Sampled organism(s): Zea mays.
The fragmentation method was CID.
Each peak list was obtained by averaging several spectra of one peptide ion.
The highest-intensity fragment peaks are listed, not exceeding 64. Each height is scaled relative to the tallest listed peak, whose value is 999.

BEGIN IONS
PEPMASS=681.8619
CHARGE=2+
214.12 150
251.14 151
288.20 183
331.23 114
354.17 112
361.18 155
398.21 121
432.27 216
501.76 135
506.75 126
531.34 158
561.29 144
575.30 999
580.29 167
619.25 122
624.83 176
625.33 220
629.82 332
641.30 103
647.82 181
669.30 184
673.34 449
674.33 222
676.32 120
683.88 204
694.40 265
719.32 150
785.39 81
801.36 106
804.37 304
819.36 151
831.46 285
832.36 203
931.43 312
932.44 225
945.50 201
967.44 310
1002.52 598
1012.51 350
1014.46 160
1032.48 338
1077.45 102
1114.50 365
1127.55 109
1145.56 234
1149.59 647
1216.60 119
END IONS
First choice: NVFGNHYVTIAK
Estimated probability: 0.99
Chemical formula: C63H95N17O17 | Calculated monoisotopic mass: 1361.7092 Da | Cleavages seen: 11 of 11
Fragment matches: b2 (214.12), y3 (331.23), b3 (361.18), y4 (432.27), y9^2 (501.76), y5 (531.34), y10^2 (575.30), y11^2 (624.83), y11^2 isotope (625.33), a6 (641.30), b6 (669.30), precursor-NH3^2 (673.34), y6 (694.40), a7 (804.37), y7 (831.46), b7 (832.36), b8 (931.43), b8 isotope (932.44), y8 (945.50), y9 (1002.52), b9-H2O (1014.46), b9 (1032.48), b10-H2O (1127.55), b10 (1145.56), y10 (1149.59), b11 (1216.60)